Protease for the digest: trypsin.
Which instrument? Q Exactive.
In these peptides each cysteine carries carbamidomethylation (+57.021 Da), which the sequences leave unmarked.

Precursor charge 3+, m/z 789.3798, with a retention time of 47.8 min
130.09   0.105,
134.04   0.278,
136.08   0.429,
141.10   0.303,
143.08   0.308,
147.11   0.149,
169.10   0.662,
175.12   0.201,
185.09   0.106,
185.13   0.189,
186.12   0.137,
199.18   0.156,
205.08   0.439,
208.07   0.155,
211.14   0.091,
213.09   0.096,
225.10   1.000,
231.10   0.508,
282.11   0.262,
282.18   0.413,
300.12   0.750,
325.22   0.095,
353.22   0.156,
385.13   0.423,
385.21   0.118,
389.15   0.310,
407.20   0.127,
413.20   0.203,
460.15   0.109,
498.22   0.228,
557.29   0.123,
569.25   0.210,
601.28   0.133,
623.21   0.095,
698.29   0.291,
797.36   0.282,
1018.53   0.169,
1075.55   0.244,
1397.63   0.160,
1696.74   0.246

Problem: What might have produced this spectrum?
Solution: SHCIAEVKEDDLPSDLPALAAD
Estimated confidence: 99%

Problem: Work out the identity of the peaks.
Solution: 134.04 (y1), 205.08 (y2), 225.10 (b2), 282.11 (internal-PSD-H2O), 282.18 (internal-LPA), 300.12 (internal-PSD), 353.22 (internal-PALA), 385.13 (b3), 413.20 (internal-DLPS), 498.22 (b4), 557.29 (y6), 569.25 (b5), 698.29 (b6), 797.36 (b7), 1397.63 (b12), 1696.74 (b15)

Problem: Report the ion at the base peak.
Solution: The identity of the m/z 225.10 peak is b2: the first 2 residues (SH), charge 1+.

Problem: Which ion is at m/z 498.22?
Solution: m/z 498.22 is identified as b4, representing the first 4 residues (SHCI), charge 1+.

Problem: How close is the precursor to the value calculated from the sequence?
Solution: The m/z should be 789.3775 in theory, so the error is +2.9 ppm.

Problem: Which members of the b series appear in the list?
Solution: b2, b3, b4, b5, b6, b7, b12 and b15.